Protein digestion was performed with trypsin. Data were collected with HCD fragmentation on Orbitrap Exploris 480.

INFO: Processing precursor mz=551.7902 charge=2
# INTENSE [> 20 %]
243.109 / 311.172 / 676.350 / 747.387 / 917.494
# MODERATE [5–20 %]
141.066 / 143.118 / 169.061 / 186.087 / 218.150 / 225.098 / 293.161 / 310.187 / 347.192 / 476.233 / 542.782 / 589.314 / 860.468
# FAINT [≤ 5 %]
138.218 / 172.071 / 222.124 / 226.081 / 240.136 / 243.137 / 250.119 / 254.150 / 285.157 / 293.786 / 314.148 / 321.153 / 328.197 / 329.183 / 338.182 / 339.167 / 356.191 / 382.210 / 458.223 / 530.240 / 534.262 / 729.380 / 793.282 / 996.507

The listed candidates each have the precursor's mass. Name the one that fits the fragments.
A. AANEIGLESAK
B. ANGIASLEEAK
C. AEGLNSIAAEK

B, peptide ANGIASLEEAK.

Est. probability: 99%
What each peak is: 747.387 y7; 243.109 b3; 676.350 y6; 917.494 y9; 186.087 b2; 218.150 y2; 476.233 y4; 589.314 y5; 169.061 b2-NH3; 860.468 y8; 542.782 prec-H2O²⁺; 347.192 y3; 225.098 b3-H2O; 729.380 y7-H2O; 329.183 y3-H2O; 356.191 b4; 339.167 b4-NH3; 458.223 y4-H2O; 172.071 internal-NG; 285.157 internal-NGI; 338.182 b4-H2O; 328.197 a4; 226.081 b3-NH3